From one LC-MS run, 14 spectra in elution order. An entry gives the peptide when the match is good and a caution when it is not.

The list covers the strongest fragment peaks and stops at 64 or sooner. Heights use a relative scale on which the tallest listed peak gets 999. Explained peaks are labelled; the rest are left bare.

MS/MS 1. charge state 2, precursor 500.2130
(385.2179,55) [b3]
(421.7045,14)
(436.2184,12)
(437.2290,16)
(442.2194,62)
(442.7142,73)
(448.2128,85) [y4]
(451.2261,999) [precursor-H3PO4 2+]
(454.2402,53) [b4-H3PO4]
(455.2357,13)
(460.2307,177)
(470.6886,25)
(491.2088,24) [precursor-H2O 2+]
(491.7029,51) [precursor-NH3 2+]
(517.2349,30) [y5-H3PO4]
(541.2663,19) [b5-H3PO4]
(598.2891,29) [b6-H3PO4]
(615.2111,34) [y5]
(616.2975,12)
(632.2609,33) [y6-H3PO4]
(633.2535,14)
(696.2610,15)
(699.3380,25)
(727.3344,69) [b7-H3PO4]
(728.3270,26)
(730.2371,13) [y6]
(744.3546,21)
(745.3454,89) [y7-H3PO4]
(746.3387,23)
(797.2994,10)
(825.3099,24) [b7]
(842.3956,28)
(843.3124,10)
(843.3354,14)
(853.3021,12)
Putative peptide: RLDS[+79.9663]SGER
Confidence: very high
Competing matches: none in contention
Calculated mass: 998.4182 Da
Mass error: -6.8 ppm
From protein: E3 ubiquitin-protein ligase HECTD1 (HECTD1, Q9ULT8)
Observed mass: 998.411 Da

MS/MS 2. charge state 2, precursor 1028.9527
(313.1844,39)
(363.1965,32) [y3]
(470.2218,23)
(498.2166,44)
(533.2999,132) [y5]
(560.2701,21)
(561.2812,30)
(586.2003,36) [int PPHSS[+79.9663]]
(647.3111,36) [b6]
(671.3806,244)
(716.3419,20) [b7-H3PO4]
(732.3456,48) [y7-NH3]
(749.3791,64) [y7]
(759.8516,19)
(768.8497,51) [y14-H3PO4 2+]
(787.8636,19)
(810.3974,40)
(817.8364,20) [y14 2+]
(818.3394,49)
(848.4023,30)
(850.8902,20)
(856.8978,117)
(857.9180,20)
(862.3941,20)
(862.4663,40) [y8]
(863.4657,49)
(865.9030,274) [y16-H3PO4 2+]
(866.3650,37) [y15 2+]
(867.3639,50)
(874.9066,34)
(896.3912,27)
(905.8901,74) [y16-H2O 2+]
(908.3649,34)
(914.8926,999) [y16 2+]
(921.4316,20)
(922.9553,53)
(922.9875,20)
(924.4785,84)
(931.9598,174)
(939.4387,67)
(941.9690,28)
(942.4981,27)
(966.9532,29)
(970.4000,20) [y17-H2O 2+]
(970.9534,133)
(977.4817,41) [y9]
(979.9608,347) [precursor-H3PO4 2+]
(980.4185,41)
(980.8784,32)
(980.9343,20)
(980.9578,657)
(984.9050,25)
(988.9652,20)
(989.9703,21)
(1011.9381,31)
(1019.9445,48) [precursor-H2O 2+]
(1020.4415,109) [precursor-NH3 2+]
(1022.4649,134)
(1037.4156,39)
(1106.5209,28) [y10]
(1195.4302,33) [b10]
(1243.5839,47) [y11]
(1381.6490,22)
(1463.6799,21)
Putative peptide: VEPPHSS[+79.9663]HEDLTDGLSTR
Confidence: high
Competing matches: none in contention
Calculated mass: 2055.8899 Da
Mass error: +0.5 ppm
From protein: Transmembrane protein 94 (TMEM94, Q12767)
Observed mass: 2055.891 Da

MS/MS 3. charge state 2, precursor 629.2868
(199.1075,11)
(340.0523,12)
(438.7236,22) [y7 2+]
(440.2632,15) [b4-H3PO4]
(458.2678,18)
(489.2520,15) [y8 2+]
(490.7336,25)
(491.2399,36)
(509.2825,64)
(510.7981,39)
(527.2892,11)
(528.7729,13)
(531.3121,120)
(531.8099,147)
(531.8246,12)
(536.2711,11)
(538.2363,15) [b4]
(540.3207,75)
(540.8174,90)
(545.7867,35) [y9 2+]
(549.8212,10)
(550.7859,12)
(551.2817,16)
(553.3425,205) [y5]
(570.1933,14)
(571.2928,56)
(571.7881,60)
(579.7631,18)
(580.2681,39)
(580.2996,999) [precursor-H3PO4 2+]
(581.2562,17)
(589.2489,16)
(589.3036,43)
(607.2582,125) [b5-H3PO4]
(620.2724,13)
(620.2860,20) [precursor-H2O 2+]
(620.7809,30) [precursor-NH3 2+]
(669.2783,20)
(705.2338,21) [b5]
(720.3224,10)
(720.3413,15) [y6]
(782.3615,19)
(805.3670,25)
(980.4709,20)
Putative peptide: S[+79.9663]LTRS[+79.9663]PPAIR
Confidence: very high
Competing matches: none in contention
Calculated mass: 1256.5680 Da
Mass error: -7.1 ppm
From protein: Serine/arginine repetitive matrix protein 2 (SRRM2, Q9UQ35)
Observed mass: 1256.559 Da

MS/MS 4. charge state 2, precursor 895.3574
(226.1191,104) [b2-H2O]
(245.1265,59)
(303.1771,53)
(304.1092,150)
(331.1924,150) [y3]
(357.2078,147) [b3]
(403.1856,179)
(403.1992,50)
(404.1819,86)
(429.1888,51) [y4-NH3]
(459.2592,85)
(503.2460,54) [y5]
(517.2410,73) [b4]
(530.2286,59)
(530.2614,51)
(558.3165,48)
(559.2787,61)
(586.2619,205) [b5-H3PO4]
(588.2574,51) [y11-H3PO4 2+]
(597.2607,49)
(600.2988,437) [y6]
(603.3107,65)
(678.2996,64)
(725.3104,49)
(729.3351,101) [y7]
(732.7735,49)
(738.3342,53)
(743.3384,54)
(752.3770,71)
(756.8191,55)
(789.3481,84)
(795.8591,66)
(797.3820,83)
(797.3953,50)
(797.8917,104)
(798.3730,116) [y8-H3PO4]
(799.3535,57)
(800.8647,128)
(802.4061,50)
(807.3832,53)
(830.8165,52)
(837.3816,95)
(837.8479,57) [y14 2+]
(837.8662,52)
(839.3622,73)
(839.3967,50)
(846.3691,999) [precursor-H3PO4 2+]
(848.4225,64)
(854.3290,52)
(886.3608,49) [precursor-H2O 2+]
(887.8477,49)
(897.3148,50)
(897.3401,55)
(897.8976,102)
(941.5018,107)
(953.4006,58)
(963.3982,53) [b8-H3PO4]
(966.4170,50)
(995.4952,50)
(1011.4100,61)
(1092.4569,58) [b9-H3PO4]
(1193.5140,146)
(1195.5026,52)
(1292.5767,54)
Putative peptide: DKLC[+57.0215]S[+79.9663]PLS[+79.9663]EPGDPSK
Confidence: very high
Competing matches: none in contention
Calculated mass: 1788.7042 Da
Mass error: -2.2 ppm
From protein: Zinc finger protein 318 (ZNF318, Q5VUA4)
Observed mass: 1788.700 Da

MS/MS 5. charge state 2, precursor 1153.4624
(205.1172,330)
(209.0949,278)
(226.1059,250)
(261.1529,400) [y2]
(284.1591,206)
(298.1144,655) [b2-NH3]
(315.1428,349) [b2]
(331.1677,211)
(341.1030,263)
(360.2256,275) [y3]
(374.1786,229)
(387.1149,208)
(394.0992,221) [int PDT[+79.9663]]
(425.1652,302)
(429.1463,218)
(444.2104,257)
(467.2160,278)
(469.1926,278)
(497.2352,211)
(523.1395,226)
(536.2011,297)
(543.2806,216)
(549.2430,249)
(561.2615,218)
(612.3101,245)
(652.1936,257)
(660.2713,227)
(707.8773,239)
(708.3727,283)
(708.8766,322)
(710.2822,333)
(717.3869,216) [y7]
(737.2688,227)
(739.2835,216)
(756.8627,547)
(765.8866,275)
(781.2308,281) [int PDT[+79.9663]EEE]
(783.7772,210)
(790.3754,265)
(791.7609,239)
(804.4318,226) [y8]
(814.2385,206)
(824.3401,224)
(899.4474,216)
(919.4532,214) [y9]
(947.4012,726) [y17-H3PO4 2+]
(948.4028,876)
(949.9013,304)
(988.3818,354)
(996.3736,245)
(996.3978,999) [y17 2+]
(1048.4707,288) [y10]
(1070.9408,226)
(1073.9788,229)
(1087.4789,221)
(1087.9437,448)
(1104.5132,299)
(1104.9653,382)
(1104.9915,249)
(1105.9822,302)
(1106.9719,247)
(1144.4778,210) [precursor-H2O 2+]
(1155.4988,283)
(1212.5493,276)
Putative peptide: WQPDT[+79.9663]EEEYEDSSGNVVNK
Confidence: low
Competing matches: WQPDTEEEYEDS[+79.9663]SGNVVNK [very low]; WQPDTEEEY[+79.9663]EDSSGNVVNK [very low]
These differ only in where the modification sits.
From protein: Splicing factor 3A subunit 3 (SF3A3, Q12874)
Observed mass: 2304.910 Da

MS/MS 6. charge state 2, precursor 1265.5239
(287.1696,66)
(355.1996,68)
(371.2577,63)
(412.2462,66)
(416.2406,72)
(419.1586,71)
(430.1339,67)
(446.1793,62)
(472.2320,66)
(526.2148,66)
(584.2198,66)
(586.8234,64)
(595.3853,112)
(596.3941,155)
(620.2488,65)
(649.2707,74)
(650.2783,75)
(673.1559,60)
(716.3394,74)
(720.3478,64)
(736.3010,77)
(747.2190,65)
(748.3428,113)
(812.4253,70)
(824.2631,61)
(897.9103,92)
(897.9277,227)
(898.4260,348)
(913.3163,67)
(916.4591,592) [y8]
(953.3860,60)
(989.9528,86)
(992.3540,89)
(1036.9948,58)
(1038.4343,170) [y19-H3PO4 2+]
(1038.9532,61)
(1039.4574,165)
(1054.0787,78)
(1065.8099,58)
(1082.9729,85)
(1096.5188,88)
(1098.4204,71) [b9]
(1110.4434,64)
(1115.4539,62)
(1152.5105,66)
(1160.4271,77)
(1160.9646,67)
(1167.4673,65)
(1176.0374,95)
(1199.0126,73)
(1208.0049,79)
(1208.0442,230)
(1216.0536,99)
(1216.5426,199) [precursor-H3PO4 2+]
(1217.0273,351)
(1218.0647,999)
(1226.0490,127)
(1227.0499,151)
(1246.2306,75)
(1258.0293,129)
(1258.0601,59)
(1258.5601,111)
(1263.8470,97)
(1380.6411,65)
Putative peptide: LRSS[+79.9663]EVC[+57.0215]ADC[+57.0215]SGPDPSWASVNR
Confidence: very low
Competing matches: LRS[+79.9663]SEVC[+57.0215]ADC[+57.0215]SGPDPSWASVNR [very low]; LRSSEVC[+57.0215]ADC[+57.0215]S[+79.9663]GPDPSWASVNR [very low]
These differ only in where the modification sits.
Observed mass: 2529.033 Da

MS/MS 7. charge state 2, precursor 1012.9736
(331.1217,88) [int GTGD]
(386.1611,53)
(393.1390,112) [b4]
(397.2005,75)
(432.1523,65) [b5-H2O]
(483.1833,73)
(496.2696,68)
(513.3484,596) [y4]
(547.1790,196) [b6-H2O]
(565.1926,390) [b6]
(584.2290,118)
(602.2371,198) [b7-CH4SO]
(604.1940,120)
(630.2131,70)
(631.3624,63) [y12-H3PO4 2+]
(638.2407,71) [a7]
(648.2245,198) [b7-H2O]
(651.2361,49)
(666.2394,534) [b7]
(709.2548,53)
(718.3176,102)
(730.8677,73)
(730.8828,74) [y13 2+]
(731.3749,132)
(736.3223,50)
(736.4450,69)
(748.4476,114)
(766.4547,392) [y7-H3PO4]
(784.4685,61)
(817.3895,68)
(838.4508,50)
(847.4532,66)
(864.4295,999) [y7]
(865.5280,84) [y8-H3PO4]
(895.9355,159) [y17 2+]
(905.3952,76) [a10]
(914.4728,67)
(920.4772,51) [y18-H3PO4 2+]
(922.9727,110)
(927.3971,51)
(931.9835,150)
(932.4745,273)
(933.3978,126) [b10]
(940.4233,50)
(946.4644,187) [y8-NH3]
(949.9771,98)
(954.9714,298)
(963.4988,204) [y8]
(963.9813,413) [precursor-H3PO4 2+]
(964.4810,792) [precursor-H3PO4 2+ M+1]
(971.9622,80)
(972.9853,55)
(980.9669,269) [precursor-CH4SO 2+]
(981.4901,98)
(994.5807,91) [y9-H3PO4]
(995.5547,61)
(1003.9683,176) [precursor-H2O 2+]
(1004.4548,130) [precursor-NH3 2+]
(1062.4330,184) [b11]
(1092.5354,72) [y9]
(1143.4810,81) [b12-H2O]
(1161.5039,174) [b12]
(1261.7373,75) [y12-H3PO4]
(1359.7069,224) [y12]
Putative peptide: SM[+15.9949]GTGDTPGLEVPSS[+79.9663]PLRK
Confidence: high
Competing matches: SM[+15.9949]GTGDTPGLEVPS[+79.9663]SPLRK [very low]
These differ only in where the modification sits.
Calculated mass: 2023.9286 Da
Mass error: +2.0 ppm
From protein: Zinc finger C3HC-type protein 1 (ZC3HC1, Q86WB0)
Observed mass: 2023.933 Da

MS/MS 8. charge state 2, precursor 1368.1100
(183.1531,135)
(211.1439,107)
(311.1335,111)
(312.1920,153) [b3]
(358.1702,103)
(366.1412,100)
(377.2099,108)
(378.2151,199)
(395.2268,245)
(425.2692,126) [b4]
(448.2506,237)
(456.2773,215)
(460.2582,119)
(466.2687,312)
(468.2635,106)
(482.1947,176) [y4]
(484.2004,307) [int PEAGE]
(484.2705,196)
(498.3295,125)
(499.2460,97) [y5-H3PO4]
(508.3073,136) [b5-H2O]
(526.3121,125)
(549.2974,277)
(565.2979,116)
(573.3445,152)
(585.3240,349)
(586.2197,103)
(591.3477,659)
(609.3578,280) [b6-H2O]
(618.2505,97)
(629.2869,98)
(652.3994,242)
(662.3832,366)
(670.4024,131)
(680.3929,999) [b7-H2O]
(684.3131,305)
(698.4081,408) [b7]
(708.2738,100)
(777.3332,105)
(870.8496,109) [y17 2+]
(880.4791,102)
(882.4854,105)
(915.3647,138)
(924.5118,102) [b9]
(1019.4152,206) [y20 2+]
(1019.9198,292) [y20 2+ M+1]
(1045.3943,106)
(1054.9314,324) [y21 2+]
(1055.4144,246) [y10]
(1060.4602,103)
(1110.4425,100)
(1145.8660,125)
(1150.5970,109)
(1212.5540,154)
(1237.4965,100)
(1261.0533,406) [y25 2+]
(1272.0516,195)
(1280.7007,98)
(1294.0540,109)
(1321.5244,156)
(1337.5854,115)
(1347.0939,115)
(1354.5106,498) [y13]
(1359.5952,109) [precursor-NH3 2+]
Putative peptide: TLPLTTAPEAGEVTPSDSGGQEDS[+79.9663]PAK
Confidence: high
Competing matches: none in contention
Calculated mass: 2734.2222 Da
Mass error: -6.1 ppm
From protein: Transforming acidic coiled-coil-containing protein 2 (TACC2, O95359)
Observed mass: 2734.205 Da

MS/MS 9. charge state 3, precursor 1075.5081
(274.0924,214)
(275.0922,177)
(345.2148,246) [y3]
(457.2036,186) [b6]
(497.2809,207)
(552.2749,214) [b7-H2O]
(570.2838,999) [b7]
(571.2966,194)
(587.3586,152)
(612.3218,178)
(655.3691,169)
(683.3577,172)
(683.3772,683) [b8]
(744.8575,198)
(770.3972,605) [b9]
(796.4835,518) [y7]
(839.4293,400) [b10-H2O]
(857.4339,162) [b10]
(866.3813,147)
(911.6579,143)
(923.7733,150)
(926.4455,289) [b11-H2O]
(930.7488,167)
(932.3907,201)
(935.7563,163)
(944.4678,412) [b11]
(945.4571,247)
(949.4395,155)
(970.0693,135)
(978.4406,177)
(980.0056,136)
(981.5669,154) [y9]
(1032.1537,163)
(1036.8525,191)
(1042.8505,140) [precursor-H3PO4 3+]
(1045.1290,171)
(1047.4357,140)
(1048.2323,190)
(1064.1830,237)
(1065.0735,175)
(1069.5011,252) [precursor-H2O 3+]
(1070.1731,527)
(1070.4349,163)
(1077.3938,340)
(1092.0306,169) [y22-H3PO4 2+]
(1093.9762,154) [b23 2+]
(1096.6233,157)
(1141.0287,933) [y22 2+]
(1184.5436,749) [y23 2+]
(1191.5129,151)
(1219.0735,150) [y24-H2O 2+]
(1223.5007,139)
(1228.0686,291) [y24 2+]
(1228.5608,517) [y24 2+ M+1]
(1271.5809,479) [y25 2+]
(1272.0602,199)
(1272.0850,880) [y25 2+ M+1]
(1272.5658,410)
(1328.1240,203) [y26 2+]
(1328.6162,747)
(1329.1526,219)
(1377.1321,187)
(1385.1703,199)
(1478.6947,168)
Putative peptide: GAAAADLLSSSPESQHGGTQS[+79.9663]PGGGQPLLQPTK
Confidence: moderate
Competing matches: GAAAADLLSSSPESQHGGT[+79.9663]QSPGGGQPLLQPTK [very low]
These differ only in where the modification sits.
From protein: Tyrosine-protein phosphatase non-receptor type 23 (PTPN23, Q9H3S7)
Observed mass: 3223.502 Da

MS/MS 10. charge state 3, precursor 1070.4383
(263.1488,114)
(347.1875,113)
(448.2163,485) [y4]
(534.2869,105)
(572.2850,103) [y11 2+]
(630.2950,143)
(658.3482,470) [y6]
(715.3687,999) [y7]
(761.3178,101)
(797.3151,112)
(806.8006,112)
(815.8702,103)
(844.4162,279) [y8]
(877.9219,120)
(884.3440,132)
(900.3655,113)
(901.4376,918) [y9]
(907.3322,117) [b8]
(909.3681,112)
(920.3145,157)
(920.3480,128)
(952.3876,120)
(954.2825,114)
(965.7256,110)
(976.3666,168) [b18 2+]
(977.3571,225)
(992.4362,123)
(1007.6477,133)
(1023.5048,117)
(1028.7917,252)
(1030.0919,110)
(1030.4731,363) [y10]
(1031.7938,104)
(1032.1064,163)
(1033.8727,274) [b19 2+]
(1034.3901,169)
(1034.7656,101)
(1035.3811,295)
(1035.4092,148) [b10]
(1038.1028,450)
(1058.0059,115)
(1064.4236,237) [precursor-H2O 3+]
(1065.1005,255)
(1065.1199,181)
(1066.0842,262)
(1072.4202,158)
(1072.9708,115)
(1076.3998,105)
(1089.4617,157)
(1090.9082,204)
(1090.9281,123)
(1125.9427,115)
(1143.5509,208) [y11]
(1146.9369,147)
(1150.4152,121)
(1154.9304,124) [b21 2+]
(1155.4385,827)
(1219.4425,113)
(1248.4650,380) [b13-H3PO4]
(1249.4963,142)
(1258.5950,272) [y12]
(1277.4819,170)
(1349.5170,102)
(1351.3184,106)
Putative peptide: SEHSYSESGAS[+79.9663]GSSFEELDLEGEGPLGESR
Confidence: very low
Competing matches: S[+79.9663]EHSYSESGASGSSFEELDLEGEGPLGESR [very low]; SEHSYSESGASGS[+79.9663]SFEELDLEGEGPLGESR [very low]; SEHSYSESGASGSS[+79.9663]FEELDLEGEGPLGESR [very low]
These differ only in where the modification sits.
Observed mass: 3208.293 Da

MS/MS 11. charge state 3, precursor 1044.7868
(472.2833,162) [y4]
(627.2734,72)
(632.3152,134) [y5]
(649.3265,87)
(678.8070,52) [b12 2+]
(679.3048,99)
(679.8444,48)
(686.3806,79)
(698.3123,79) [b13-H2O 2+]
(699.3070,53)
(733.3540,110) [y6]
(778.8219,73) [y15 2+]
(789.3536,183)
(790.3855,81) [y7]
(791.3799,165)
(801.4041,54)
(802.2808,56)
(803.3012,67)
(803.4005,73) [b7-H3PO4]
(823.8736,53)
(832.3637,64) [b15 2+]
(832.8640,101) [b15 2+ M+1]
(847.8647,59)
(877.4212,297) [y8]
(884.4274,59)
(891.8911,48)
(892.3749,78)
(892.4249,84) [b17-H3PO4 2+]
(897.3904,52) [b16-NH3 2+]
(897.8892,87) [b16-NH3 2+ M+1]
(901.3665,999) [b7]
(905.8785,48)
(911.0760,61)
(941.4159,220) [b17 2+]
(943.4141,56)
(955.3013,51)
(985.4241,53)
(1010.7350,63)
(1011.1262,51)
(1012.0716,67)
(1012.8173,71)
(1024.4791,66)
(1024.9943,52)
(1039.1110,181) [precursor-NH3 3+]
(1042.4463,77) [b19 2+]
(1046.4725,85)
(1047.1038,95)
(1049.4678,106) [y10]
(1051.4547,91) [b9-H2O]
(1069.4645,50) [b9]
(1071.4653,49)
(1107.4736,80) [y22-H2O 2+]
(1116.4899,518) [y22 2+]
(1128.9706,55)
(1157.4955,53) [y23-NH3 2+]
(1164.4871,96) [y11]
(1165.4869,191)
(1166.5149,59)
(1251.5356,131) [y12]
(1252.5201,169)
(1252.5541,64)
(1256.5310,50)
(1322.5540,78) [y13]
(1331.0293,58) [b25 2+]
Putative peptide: KYS[+79.9663]DVEVPASVTGYSFASDGDSGTC[+57.0215]SPLR
Confidence: low
Competing matches: KY[+79.9663]SDVEVPASVTGYSFASDGDSGTC[+57.0215]SPLR [very low]
These differ only in where the modification sits.
From protein: Alpha-adducin (ADD1, P35611)
Observed mass: 3131.339 Da

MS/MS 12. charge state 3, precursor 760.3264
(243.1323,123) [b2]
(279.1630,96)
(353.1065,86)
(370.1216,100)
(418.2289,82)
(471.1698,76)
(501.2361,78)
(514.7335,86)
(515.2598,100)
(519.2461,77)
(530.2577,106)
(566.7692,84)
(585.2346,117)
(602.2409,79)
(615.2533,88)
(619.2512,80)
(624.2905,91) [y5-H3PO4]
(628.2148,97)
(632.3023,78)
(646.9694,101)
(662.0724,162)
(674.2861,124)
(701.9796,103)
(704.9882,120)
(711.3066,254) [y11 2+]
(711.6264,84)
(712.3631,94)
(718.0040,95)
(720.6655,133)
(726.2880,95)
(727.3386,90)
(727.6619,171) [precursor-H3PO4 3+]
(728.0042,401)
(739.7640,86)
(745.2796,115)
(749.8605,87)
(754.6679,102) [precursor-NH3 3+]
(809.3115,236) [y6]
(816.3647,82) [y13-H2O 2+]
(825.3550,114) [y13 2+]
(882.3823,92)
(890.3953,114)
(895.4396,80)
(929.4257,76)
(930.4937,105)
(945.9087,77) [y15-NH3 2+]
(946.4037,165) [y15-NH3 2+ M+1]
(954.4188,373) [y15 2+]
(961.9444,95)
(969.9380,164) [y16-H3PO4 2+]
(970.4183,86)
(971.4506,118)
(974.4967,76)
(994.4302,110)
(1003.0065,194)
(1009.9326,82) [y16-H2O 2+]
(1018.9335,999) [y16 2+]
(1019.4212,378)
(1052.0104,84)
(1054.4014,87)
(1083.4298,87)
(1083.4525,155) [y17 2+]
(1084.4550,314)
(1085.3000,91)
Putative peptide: IEEEEEVEQELLSHS[+79.9663]WGR
Confidence: low
Competing matches: IEEEEEVEQELLS[+79.9663]HSWGR [very low]
These differ only in where the modification sits.
From protein: Inactive tyrosine-protein kinase PRAG1 (PRAG1, Q86YV5)
Observed mass: 2277.957 Da

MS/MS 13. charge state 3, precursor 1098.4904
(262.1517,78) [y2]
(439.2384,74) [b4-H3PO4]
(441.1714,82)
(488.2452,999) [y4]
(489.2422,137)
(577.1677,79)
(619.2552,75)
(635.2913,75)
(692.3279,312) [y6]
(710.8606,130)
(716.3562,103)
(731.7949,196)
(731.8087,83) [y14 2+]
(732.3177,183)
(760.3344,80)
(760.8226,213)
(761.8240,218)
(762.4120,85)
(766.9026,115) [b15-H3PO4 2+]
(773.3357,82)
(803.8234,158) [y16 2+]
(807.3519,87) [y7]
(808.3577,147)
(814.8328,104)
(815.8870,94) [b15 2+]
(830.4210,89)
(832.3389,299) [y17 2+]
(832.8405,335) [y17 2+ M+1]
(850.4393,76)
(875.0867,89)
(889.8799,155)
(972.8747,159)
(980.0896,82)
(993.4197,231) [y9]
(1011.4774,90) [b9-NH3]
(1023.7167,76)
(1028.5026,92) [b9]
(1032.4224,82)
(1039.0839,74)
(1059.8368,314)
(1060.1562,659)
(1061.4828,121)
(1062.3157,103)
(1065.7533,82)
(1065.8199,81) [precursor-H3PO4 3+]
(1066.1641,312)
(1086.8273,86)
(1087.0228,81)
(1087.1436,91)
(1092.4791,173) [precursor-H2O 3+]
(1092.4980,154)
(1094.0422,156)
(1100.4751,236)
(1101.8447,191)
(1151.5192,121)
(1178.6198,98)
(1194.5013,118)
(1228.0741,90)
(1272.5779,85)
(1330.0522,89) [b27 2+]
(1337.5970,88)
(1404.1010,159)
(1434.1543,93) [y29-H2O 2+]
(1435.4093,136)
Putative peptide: S[+79.9663]QLQALHIGLDSSSIGSGPGDAEADDGFPESR
Confidence: moderate
Competing matches: SQLQALHIGLDS[+79.9663]SSIGSGPGDAEADDGFPESR [very low]
These differ only in where the modification sits.
Observed mass: 3292.449 Da

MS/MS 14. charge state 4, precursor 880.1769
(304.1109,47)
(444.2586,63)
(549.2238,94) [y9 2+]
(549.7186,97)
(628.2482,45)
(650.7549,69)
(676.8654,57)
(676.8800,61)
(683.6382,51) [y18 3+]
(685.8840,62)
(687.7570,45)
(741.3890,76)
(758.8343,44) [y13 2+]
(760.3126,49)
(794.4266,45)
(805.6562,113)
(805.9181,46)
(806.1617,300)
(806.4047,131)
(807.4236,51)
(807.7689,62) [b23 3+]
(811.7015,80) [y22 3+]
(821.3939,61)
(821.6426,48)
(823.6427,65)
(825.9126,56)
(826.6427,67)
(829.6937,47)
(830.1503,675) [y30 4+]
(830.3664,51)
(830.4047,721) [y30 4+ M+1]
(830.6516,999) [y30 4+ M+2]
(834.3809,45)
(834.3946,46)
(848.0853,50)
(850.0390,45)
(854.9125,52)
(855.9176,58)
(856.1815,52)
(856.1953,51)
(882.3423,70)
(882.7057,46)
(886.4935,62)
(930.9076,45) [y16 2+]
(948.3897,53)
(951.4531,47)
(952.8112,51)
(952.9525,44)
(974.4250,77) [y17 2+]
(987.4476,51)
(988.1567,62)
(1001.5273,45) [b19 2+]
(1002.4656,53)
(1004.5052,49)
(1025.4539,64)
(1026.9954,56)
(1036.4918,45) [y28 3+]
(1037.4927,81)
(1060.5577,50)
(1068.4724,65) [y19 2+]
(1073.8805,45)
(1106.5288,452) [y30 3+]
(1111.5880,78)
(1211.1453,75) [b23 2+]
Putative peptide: TVPLFPHPPVPSLSTSESKPPPQPS[+79.9663]PPTS[+79.9663]PVR
Confidence: moderate
Competing matches: TVPLFPHPPVPSLSTSESKPPPQPSPPT[+79.9663]S[+79.9663]PVR [very low]; TVPLFPHPPVPSLSTSESKPPPQPS[+79.9663]PPT[+79.9663]SPVR [very low]
These differ only in where the modification sits.
From protein: Pleckstrin homology domain-containing family A member 7 (PLEKHA7, Q6IQ23)
Observed mass: 3516.678 Da

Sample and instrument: Species: Homo sapiens. Proteogenomic study of adenocarcinoma of the esophagogastric junction (AEG), profiling the proteome and phosphoproteome of tumor tissues and paired normal adjacent tissues from 103 untreated patients. Tumor versus normal differences and proteomic subtypes of tumors were examined. The sample was digested using trypsin. Measured on autoflex.